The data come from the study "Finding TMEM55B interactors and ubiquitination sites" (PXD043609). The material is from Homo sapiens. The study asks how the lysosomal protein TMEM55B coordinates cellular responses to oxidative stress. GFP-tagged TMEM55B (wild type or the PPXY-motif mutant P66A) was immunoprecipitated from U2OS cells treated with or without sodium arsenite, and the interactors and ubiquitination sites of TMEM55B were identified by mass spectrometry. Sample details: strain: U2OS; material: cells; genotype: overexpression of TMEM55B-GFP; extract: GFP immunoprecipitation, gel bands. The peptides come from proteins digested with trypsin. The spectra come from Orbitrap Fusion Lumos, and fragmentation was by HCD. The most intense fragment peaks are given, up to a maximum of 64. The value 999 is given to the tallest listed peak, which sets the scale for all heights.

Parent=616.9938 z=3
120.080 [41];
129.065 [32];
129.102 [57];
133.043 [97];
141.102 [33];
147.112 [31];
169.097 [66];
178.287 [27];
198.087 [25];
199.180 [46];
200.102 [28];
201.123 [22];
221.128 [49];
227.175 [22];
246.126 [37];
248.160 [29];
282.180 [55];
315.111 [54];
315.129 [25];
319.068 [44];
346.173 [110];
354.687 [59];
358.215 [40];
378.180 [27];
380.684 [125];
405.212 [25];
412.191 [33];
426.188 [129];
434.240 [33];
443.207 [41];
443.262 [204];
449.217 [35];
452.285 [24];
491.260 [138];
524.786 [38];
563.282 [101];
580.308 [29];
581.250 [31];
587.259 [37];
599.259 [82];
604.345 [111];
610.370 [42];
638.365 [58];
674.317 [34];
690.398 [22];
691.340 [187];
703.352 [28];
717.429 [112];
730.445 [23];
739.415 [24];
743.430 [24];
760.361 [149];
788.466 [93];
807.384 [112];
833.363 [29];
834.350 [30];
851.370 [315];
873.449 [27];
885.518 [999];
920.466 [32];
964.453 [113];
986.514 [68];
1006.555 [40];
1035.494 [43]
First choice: KEFSAQC(cam)IPALLGWTK
Est. probability: 0.99
Elemental formula: C85H133N21O23S
Calculated mass: 1847.9604 Da
Share of listed intensity explained: 69%
Bond coverage: 12 of 15
From protein: E3 ubiquitin-protein ligase listerin (LTN1, O94822)
Neutral mass: 1847.960 Da
Order taken from the database: K1-F3, S4-A5
Peak annotations: {"147.112": "y1", "248.160": "y2", "434.240": "y3", "491.260": "y4", "604.345": "y5", "717.429": "y6", "788.466": "y7", "885.518": "y8", "443.262": "y8^2+", "405.212": "b3", "563.282": "b5", "691.340": "b6", "346.173": "b6^2+", "851.370": "b7", "426.188": "b7^2+", "964.453": "b8", "129.102": "y1-H2O", "674.317": "b6-NH3", "833.363": "b7-H2O", "834.350": "b7-NH3", "141.102": "internal PA-CO", "169.097": "internal PA", "199.180": "internal LL-CO", "200.102": "internal AQ", "227.175": "internal LL", "282.180": "internal IPA", "452.285": "internal PALLG", "638.365": "internal PALLGW", "120.080": "imm F", "133.043": "imm C(cam)"}